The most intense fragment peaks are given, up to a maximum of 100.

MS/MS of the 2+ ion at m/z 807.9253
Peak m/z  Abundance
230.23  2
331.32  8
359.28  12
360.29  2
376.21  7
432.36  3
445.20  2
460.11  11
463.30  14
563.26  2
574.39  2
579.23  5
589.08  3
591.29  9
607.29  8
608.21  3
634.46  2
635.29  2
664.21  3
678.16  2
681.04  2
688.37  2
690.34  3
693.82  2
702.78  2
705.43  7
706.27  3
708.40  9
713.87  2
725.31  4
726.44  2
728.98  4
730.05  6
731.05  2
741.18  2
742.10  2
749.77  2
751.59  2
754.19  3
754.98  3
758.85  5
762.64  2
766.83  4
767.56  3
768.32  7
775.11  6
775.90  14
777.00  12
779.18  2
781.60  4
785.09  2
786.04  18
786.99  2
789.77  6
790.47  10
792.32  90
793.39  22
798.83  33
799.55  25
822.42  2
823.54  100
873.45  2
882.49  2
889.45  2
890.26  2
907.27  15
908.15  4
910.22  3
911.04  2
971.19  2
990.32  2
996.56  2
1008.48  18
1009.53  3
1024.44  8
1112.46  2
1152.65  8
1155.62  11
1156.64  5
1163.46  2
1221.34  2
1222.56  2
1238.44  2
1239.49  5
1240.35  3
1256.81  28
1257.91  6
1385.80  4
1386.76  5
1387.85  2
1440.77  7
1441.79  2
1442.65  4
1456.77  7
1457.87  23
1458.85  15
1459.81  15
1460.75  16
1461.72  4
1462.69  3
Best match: (+229.16)-ETFTDSNQSK(+229.16)
Estimated probability: 0.99
PTMs: a TMT 6/10/11-plex tag on the N-terminus and a TMT 6/10/11-plex tag on K10
Calculated monoisotopic mass: 1613.8303 Da
Explained intensity: 58%
Backbone bonds with an ion: 9 of 9
From protein: Tyrosine-protein phosphatase non-receptor type 13 (PTPN13, Q12923)
Position in protein: 1294-1303
Order not fixed by the main ion series: none
Fragment annotation:
ion	m/z
a1	331.32
b1	359.28
b1 13C	360.29
y1	376.21
a2	432.36
b2	460.11
y2	463.30
a3	579.23
y3	591.29
b3	607.29
b3 13C	608.21
b4-H2O	690.34
y4	705.43
y4 13C	706.27
b4	708.40
y5	792.32
y5 13C	793.39
precursor-H2O²⁺	798.83
b5	823.54
y6-H2O	889.45
y6	907.27
y6 13C	908.15
y7	1008.48
y7 13C	1009.53
b7	1024.44
b8	1152.65
y8	1155.62
y8 13C	1156.64
y9	1256.81
y9 13C	1257.91

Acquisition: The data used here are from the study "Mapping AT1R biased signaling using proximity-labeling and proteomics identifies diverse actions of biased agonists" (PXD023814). Species sampled: Homo sapiens. The sample: material: cells (streptavidin-enriched proximity-labeled proteins); genotype: doxycycline-inducible AT1R-APEX overexpression; extract: biotin-streptavidin enrichment; method: TMT multiplexed labeling, Orbitrap. The proteins were cleaved with trypsin. Precursors were fragmented using CID. MS2 resolution: low (0.5 m/z tolerance).